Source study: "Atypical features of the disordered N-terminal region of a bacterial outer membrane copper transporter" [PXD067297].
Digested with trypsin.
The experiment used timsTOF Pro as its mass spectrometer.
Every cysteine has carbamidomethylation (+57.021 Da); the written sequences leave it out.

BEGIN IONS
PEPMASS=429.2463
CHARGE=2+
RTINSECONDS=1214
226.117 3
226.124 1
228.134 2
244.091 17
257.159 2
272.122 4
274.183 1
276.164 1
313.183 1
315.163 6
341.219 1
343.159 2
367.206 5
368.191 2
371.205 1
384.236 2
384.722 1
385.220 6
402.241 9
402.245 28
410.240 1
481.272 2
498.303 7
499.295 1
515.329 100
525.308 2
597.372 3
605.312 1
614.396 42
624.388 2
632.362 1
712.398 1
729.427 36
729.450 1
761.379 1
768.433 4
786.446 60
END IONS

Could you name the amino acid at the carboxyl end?
R, arginine.

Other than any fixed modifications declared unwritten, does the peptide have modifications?
None.

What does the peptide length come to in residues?
8 residues in total.

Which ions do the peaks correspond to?
y4 515.329 | y7 786.446 | y5 614.396 | y6 729.427 | y3 402.245 | b3 244.091 | y4-NH3 498.303 | a4 315.163 | y3-NH3 385.220 | internal GDV 272.122 | y7-H2O 768.433 | y5-NH3 597.372 | y3-H2O 384.236 | internal QV 228.134 | y2-NH3 257.159 | b4 343.159 | y2 274.183 | y6-NH3 712.398 | internal VIQ 341.219 | y7-H2O++ 384.722

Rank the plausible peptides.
{"AGDVIQVR": 0.99}

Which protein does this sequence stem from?
Small ribosomal subunit protein uS4 (rpsD, B8H053), residues 137 to 144.

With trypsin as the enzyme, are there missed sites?
There are none.